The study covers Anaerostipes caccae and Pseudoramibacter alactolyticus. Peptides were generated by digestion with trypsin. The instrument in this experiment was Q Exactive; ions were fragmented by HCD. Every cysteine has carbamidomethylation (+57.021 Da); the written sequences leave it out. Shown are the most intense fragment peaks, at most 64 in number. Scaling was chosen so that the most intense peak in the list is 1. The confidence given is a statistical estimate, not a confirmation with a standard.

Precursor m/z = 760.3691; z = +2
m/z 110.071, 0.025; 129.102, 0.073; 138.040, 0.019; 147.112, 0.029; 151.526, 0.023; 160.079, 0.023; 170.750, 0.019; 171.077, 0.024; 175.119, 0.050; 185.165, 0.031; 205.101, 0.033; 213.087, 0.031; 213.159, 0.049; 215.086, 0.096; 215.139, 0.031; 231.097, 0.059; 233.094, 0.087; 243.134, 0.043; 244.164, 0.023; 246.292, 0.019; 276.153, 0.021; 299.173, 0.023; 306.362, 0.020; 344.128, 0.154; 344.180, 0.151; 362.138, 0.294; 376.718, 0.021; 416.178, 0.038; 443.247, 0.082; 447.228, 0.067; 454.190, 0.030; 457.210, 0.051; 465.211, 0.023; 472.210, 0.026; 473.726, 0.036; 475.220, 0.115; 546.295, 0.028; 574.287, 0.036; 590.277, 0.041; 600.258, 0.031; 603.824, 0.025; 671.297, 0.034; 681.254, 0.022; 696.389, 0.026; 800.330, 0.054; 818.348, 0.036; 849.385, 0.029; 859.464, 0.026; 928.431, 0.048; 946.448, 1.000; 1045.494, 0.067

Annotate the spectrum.
m/z 946.448: y10
m/z 362.138: b3
m/z 344.128: b3-H2O
m/z 344.180: int TEL
m/z 475.220: b4
m/z 215.086: b2-H2O
m/z 233.094: b2
m/z 443.247: int TELV
m/z 129.102: y1-H2O
m/z 447.228: a4
m/z 1045.494: b10
m/z 231.097: int TE
m/z 457.210: b4-H2O
m/z 213.159: int LV
m/z 928.431: y10-H2O
m/z 243.134: int EL
m/z 590.277: y6
m/z 574.287: b5
m/z 473.726: y10^2+
m/z 205.101: a2
m/z 213.087: int TE-H2O
m/z 185.165: int LV-CO
m/z 215.139: int EL-CO
m/z 147.112: y1
m/z 849.385: y9
m/z 546.295: a5
m/z 465.211: y10-NH3^2+
m/z 276.153: y2

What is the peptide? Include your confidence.
MTELVPGTTDGAAEK
Estimated confidence: high
Also possible: -

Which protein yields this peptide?
Superoxide reductase (ANACAC_00994, B0MBH3, Anaerostipes caccae), residues 30 to 44.

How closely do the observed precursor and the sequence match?
Against the calculated m/z of 760.3691, the error is 0.0 ppm.